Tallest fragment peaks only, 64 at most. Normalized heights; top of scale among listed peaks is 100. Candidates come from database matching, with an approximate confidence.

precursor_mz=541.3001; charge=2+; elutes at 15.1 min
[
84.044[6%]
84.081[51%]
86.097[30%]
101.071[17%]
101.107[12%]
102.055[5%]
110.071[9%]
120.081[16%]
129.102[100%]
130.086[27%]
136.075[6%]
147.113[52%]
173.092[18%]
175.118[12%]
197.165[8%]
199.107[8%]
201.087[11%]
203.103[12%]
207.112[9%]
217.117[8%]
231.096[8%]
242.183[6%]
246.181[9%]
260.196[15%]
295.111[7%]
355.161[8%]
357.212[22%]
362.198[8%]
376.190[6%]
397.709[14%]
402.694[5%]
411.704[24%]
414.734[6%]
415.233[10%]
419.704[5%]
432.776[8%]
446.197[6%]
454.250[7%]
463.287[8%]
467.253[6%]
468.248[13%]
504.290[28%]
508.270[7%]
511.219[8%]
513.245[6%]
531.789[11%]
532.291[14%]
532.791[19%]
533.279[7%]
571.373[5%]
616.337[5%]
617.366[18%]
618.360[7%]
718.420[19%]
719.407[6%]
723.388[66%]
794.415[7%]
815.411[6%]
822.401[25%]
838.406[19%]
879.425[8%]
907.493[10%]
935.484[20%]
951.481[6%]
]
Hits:
1. C(cam)GHRPTLLK, 99%
Modified residues: carbamidomethylation on C1; Chemical formula: C46H80N16O12S; Matched intensity: 47%; Cleavages seen: 5 of 8; Protein: Eukaryotic translation initiation factor 3 subunit B (A0A7M7GFP2); Position in protein: 489-497; Organism: Nasonia vitripennis; Observed mass: 1080.586 Da; Residues whose order the peaks leave open: C1-G2, H3-R4, P5-T6
Peak annotations: 147.11 (y1), 260.20 (y2), 432.78 (y7²⁺), 511.22 (b4), 355.16 (b6²⁺), 822.40 (b7), 411.70 (b7²⁺), 935.48 (b8), 468.25 (b8²⁺), 129.10 (y1-H2O), 130.09 (y1-NH3), 402.69 (b7-H2O²⁺), 907.49 (a8), 532.29 (p-H2O²⁺), 532.79 (p-NH3²⁺), 84.08 (immonium K-NH3), 86.10 (immonium L/I), 101.11 (immonium K), 110.07 (immonium H)

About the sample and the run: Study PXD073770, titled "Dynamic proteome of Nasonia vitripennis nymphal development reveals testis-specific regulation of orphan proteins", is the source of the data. The sample derives from Nasonia vitripennis. The proteins underwent trypsin digestion. The instrument in this experiment was Q Exactive HF.